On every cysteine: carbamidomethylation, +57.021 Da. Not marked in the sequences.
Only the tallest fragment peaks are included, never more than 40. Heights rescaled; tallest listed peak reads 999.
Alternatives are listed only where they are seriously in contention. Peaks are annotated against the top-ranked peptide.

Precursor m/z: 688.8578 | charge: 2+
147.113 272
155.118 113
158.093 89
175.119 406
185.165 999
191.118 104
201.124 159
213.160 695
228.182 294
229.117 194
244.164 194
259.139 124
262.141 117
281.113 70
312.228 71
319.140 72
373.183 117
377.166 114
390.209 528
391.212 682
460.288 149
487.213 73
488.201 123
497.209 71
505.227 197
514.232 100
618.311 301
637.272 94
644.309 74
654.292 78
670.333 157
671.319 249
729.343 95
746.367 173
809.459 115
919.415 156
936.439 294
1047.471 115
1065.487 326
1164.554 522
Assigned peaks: 147.113: y1, 262.141: y2, 377.166: y3, 505.227: y4, 618.311: y5, 746.367: y6, 936.439: y7, 1065.487: y8, 1164.554: y9, 213.160: b2, 312.228: b3, 487.213: y4-H2O, 488.201: y4-NH3, 729.343: y6-NH3, 919.415: y7-NH3, 1047.471: y8-H2O, 185.165: a2, 201.124: internal VE-CO, 229.117: internal VE, 319.140: internal W(+3.99)Q
Peptide call: LVVEW(+3.99)QLQDDK
Confidence in the match: high, 90%
Elemental formula: C61H97N15O21
Monoisotopic mass: 1375.6983 Da
Matched intensity: 57%
Bonds covered: 9 of 10
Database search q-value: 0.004
Source protein: NPC intracellular cholesterol transporter 2 (NPC2, P61916)
Order not fixed by the main ion series: L1-V2

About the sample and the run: The sample was prepared from Homo sapiens. Digested with trypsin. Fragmented by HCD.